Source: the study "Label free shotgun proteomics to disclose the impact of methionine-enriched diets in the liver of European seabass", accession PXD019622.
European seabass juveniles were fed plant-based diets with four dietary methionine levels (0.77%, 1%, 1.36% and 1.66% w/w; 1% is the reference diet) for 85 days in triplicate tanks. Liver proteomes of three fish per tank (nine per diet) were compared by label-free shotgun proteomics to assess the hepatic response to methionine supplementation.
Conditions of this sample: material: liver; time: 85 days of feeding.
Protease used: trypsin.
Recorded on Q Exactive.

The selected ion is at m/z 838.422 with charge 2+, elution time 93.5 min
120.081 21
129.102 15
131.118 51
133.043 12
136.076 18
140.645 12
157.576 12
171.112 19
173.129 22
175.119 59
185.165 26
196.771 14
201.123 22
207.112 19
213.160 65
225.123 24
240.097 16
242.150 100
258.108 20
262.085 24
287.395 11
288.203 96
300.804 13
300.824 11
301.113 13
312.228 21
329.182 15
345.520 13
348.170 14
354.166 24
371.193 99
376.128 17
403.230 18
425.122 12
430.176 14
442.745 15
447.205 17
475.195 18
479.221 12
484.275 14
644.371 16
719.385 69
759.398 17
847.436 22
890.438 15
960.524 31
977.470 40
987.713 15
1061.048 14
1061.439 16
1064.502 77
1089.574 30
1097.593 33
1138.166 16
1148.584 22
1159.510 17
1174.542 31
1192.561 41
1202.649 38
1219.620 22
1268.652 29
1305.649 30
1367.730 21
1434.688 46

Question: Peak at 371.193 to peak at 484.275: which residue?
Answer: Observed difference: 113.082. Matching residue: leucine or isoleucine (L/I). Residue mass: 113.084.

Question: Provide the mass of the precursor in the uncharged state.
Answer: With 1.00728 as the proton mass, (m/z − 1.00728) × 2 = 1674.829 Da.

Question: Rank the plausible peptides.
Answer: LQELQSSMDQLDLR 99%

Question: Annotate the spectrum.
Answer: 175.119 y1; 225.123 b2-NH3; 240.097 internal-QE-H2O; 242.150 b2; 258.108 internal-QE; 288.203 y2; 329.182 internal-LQS; 354.166 b3-NH3; 371.193 b3; 403.230 y3; 484.275 b4; 644.371 y5; 759.398 y6; 890.438 y7; 977.470 y8; 1064.502 y9; 1174.542 y10-H2O; 1192.561 y10; 1305.649 y11; 1434.688 y12

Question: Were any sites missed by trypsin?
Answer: No, none.